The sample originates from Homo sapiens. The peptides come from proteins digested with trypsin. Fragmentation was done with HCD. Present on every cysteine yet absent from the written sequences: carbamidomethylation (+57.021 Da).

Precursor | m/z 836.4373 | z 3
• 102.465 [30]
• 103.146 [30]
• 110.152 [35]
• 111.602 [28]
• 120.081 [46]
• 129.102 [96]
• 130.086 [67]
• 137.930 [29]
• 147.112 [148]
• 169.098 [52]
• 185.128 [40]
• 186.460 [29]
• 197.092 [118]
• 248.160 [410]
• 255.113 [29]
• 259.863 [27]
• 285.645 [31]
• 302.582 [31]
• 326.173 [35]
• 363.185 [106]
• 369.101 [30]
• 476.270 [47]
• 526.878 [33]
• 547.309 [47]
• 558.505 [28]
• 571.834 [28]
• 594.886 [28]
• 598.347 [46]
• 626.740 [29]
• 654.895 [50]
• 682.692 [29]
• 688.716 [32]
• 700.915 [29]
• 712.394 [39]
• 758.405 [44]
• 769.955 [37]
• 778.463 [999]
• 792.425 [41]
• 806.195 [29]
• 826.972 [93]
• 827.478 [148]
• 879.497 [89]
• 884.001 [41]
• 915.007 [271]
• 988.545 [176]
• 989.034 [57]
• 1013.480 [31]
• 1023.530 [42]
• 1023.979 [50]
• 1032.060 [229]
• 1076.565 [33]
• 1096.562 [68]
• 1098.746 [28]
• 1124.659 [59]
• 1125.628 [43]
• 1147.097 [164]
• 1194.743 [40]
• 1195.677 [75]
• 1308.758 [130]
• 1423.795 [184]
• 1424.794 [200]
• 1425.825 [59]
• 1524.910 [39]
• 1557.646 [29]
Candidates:
1. [Acetyl]-TATESFASDPILYRPVAVALDTK 99%
Mods: acetylation on the N-terminus
Molecular formula: C113H179N27O37
Share of listed intensity explained: 61%
Protein's organism: Homo sapiens
Observed mass: 2506.290 Da
Explained peaks: 120.08 -> F immonium, 129.10 -> y1-H2O, 130.09 -> y1-NH3, 147.11 -> y1, 185.13 -> int. AL, 197.09 -> b2-H2O, 248.16 -> y2, 363.19 -> y3, 476.27 -> y4, 547.31 -> y5, 769.96 -> y14-NH3++, 778.46 -> y14++, 826.97 -> y15-H2O++, 827.48 -> y15-H2O++ 13C, 879.50 -> y16++, 915.01 -> y17++, 988.55 -> y18++, 1032.06 -> y19++, 1147.10 -> y21++